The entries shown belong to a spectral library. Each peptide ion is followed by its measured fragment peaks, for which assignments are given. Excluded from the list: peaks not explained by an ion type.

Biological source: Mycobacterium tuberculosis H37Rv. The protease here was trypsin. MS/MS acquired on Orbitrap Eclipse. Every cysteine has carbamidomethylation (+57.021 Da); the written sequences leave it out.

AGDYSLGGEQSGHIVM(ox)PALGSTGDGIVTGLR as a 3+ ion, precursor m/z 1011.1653
136.075 / 27 "imm Y"
169.097 / 8 "internal-PA"
175.118 / 11 "y_1"
244.093 / 36 "b_3"
251.104 / 9 "internal-YS"
282.182 / 7 "internal-PAL"
345.226 / 8 "y_3"
379.162 / 18 "a_4"
407.154 / 5 "b_4"
446.273 / 12 "y_4"
466.193 / 6 "a_5"
476.176 / 10 "b_5-H2O"
494.189 / 15 "b_5"
545.343 / 13 "y_5"
589.267 / 11 "b_6-H2O"
607.272 / 8 "b_6"
707.390 / 22 "y_15 2+"
715.448 / 55 "y_7"
830.472 / 9 "y_8"
887.493 / 31 "y_9"
988.539 / 25 "y_10"
1075.574 / 24 "y_11"
1132.596 / 100 "y_12"
1181.109 / 21 "y_25-CH4SO 2+"
1204.104 / 6 "y_25-H2O 2+"
1213.112 / 23 "y_25 2+"
1228.659 / 6 "y_13-NH3"
1237.650 / 9 "y_26-CH4SO 2+"
1245.678 / 43 "y_13"
1259.532 / 8 "b_13"
1269.654 / 9 "y_26 2+"
1316.722 / 8 "y_14"
1372.606 / 6 "b_14"
1413.774 / 50 "y_15"
1471.699 / 8 "b_15"
1496.816 / 9 "y_16-CH4SO"
How sure: near certain, 99%

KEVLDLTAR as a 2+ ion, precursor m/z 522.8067
158.093 / 16 "y_1-NH3"
175.119 / 66 "y_1"
240.134 / 34 "b_2-H2O"
460.290 / 42 "y_4"
575.317 / 26 "y_5"
688.402 / 53 "y_6"
787.467 / 100 "y_7"
916.501 / 82 "y_8"
How sure: near certain, 99%

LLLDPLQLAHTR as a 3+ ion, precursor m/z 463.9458
110.071 / 3 "imm H"
175.119 / 11 "y_1"
183.149 / 37 "internal-PL-CO"
185.092 / 6 "internal-DP-CO"
199.180 / 100 "a_2"
201.123 / 8 "internal-LD-CO"
211.144 / 20 "internal-PL"
213.087 / 7 "internal-DP"
227.175 / 34 "b_2"
229.118 / 7 "internal-LD"
242.150 / 4 "internal-LQ"
276.167 / 12 "y_2"
326.172 / 14 "internal-LDP"
339.204 / 30 "internal-PLQ"
342.203 / 5 "internal-LLD"
354.202 / 11 "y_6-H2O 2+"
354.696 / 11 "y_6-NH3 2+"
363.207 / 8 "y_6 2+"
413.227 / 25 "y_3"
419.749 / 14 "y_7 2+"
452.289 / 5 "internal-PLQL"
454.230 / 7 "internal-DPLQ"
459.271 / 11 "y_8-H2O 2+"
459.765 / 9 "y_8-NH3 2+"
468.276 / 96 "y_8 2+"
484.264 / 55 "y_4"
516.787 / 4 "y_9-H2O 2+"
523.328 / 3 "internal-PLQLA"
525.790 / 23 "y_9 2+"
582.331 / 8 "y_10 2+"
597.349 / 76 "y_5"
707.396 / 5 "y_6-H2O"
708.383 / 14 "y_6-NH3"
725.407 / 98 "y_6"
821.463 / 5 "y_7-NH3"
838.490 / 37 "y_7"
935.542 / 52 "y_8"
1050.568 / 14 "y_9"
How sure: near certain, 99%

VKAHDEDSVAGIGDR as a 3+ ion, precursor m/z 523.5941
158.092 / 3 "y_1-NH3"
175.119 / 23 "y_1"
209.103 / 4 "internal-AH"
230.629 / 4 "y_4 2+"
330.141 / 8 "y_3-NH3"
347.168 / 32 "y_3"
398.186 / 5 "b_7 2+"
432.698 / 9 "b_8-H2O 2+"
436.266 / 2 "b_4"
441.702 / 13 "b_8 2+"
460.250 / 11 "y_4"
482.232 / 6 "b_9-H2O 2+"
491.238 / 8 "b_9 2+"
500.248 / 5 "y_5-NH3"
517.273 / 92 "y_5"
551.299 / 3 "b_5"
571.279 / 2 "y_6-NH3"
588.311 / 100 "y_6"
687.381 / 6 "y_7"
735.350 / 3 "y_14 2+"
735.848 / 3 "y_14 2+ isotope"
774.407 / 4 "y_8"
795.360 / 7 "b_7"
864.383 / 16 "b_8-H2O"
882.391 / 29 "b_8"
963.449 / 4 "b_9-H2O"
981.464 / 7 "b_9"
1109.512 / 4 "b_11"
How sure: near certain, 99%